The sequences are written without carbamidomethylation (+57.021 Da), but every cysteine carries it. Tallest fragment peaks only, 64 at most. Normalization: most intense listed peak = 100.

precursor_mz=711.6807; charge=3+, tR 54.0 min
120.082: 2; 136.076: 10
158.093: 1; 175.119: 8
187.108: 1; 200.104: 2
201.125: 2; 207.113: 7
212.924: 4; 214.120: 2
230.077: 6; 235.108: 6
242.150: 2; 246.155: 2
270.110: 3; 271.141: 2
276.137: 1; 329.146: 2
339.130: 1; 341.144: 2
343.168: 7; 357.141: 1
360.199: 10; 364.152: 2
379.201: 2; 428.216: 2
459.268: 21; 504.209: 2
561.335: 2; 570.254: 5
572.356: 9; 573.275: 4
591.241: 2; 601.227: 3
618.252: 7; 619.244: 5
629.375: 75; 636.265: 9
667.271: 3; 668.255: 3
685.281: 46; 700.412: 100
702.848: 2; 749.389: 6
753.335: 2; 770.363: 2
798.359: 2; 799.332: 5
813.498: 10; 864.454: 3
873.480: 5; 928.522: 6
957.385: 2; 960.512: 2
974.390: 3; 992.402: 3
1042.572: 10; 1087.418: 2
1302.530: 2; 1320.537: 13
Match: YAEGTNPN(deam)GSVNDIAGIVNAR
Match probability: 0.95
Other contenders: none found
Modified residues: deamidation on N8
Elemental formula: C89H141N27O34
Error: +3.2 ppm
Protein: Phosphoribosylformylglycinamidine synthase subunit PurQ (purQ, Q57DR5)
Protein positions: 168-188
Precursor neutral mass: 2132.020 Da
Order not shown by the fragments: Y1-A2, G4-N6, P7-S10
Ions assigned:
- y7, 700.412
- y6, 629.375
- y4, 459.268
- b13, 1320.537
- immonium Y, 136.076
- y8, 813.498
- y10, 1042.572
- y3, 360.199
- y5, 572.356
- b6, 636.265
- y1, 175.119
- b6-H2O, 618.252
- y3-NH3, 343.168
- a2, 207.113
- y15²⁺, 749.389
- y9, 928.522
- b2, 235.108
- int. ND, 230.077
- int. PN(deam)GSVN, 570.254
- b6-NH3, 619.244
- b10, 992.402
- int. PN(deam)G, 270.110
- b10-H2O, 974.390
- y2, 246.155
- int. VND, 329.146
- int. IAG, 242.150
- b5-H2O, 504.209
- b3, 364.152
- b13-H2O, 1302.530
- int. VN, 214.120
- int. SV, 187.108
- int. PN(deam)GS, 357.141
- y1-NH3, 158.093

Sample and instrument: Sampled organism(s): Brucella abortus. The peptides come from proteins digested with trypsin. Which instrument? Q Exactive.